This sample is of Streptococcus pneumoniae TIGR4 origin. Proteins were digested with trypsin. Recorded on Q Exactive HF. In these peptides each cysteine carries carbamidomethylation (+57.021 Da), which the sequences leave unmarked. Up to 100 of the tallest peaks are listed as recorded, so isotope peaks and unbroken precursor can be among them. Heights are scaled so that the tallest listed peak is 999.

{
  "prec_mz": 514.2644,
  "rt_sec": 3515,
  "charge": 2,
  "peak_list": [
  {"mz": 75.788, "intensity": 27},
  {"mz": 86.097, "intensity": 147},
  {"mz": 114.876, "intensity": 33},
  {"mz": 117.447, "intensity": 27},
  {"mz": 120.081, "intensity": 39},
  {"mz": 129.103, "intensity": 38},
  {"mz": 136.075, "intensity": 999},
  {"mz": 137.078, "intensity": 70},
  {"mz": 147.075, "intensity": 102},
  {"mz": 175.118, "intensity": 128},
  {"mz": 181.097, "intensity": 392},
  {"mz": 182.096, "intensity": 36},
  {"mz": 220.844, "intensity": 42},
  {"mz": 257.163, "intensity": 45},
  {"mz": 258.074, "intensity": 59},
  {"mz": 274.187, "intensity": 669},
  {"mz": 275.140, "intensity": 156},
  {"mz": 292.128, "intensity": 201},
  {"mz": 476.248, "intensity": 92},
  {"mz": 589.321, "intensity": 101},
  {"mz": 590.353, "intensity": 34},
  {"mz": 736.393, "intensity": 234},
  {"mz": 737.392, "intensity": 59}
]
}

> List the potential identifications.
YQFLSDVR, probability 0.99

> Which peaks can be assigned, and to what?
86.097 -> L/I immonium, 120.081 -> F immonium, 136.075 -> Y immonium, 137.078 -> Y immonium M+1, 175.118 -> y1, 257.163 -> y2-NH3, 274.187 -> y2, 292.128 -> b2, 476.248 -> y4, 589.321 -> y5, 736.393 -> y6, 737.392 -> y6 M+1

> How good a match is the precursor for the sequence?
m/z calculated: 514.2640. Resulting error: +0.8 ppm.